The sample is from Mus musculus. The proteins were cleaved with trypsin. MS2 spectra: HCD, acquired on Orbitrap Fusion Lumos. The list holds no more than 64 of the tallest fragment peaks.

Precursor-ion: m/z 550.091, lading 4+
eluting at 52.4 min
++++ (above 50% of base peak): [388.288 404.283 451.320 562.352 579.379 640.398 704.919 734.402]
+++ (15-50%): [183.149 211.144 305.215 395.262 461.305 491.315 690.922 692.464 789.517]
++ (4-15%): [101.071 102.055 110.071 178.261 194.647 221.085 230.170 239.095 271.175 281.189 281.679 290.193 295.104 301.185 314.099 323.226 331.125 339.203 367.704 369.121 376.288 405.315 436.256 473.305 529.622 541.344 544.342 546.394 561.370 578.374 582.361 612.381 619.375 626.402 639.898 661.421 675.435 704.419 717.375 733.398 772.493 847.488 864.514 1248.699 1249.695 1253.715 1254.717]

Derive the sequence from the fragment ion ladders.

The precursor is at m/z 550.091, its charge is 4+, and its neutral mass is 2196.335 Da.

For the y series, read from the C-terminus and start from water plus a proton (19.018):
y1 451.320: +432.302 = K(+304.21)
y2 579.379: +128.059 = Q
y3 692.464: +113.085 = L/I
y4 789.517: +97.053 = P
Mass difference, last y ion to MH+: 1407.83 = a stretch of undetermined residues

b series, reading in from the N-terminus, initial value a proton (1.007):
b1 404.283: +403.276 = V with the terminal +304.21
b2 491.315: +87.032 = S
b3 619.375: +128.060 = Q
b4 734.402: +115.027 = D
b5 847.488: +113.086 = L/I

Joining the ladders at b 847.488 and y 789.517: 561.34 = a gap consistent with E + K(+304.21)

Combined: [TMTpro]-VSQDL[561.34 Da]PLQK[TMTpro]. These steps give only the mass of each gap. Mass does not tell L from I, so L stands for either.

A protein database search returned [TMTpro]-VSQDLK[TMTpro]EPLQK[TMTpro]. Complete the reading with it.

Gap 561.34 -> K[TMTpro]E (561.345)
Peptide mass: 2196.330 Da (calculated).

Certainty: 99%
Peak labels: 101.071: imm(Q), 102.055: imm(E), 183.149: internal PL-CO, 211.144: internal PL, 281.679: y2-NH3++, 290.193: y2++, 305.215: whole tag, 331.125: internal SQD, 339.203: internal PLQ, 376.288: a1, 395.262: y4++, 404.283: b1, 451.320: y1, 473.305: b2-H2O, 491.315: b2, 546.394: internal LK[TMTpro], 561.370: y2-H2O, 562.352: y2-NH3, 579.379: y2, 619.375: b3, 640.398: b6++, 661.421: internal DLK[TMTpro], 675.435: y3-NH3, 692.464: y3, 704.919: b7++, 717.375: b4-NH3, 734.402: b4, 772.493: y4-NH3, 789.517: y4, 847.488: b5